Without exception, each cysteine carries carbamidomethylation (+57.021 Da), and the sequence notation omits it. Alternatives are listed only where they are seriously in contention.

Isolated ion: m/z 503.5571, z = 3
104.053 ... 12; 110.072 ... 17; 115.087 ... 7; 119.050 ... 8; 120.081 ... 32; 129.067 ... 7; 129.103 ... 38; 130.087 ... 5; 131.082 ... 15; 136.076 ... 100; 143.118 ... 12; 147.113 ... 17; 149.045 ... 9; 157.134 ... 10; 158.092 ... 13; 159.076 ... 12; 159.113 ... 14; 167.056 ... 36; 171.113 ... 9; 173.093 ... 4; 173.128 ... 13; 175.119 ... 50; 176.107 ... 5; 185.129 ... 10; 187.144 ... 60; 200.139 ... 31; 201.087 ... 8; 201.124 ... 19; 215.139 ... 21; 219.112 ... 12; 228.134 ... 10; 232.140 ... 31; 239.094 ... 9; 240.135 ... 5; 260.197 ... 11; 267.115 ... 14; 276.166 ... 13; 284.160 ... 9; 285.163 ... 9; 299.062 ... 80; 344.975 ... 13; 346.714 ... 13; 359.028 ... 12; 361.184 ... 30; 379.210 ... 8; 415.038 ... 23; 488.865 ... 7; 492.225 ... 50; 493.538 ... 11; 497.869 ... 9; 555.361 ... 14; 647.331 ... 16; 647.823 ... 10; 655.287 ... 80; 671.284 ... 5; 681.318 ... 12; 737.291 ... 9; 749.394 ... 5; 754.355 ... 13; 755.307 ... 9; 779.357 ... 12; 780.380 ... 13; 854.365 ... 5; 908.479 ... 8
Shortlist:
1) M(ox)KDGGYSVYMEGR (confidence 0.99)
Modifications: oxidation on M1 | Calculated monoisotopic mass: 1507.6436 Da | Bond coverage: 7 of 12 | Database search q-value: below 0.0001 | Order not shown by the fragments: K2-S7
Fragment assignments: 104.05: M immonium, 136.08: Y immonium, 158.09: y1-NH3+, 175.12: y1+, 232.14: y2+, 361.18: y3+, 492.23: y4+, 655.29: y5+, 681.32: y12++, 737.29: b7-H2O+, 754.36: y6+, 755.31: b7+, 854.37: b8+

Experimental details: Organism of origin: Myxococcus xanthus DK 1622. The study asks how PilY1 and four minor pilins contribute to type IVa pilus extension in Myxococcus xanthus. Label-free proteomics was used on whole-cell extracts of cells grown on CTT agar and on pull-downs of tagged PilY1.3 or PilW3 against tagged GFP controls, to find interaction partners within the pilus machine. Conditions of this sample: strain: DK1622 derivative. The peptides result from digestion with trypsin. Recorded on Q Exactive.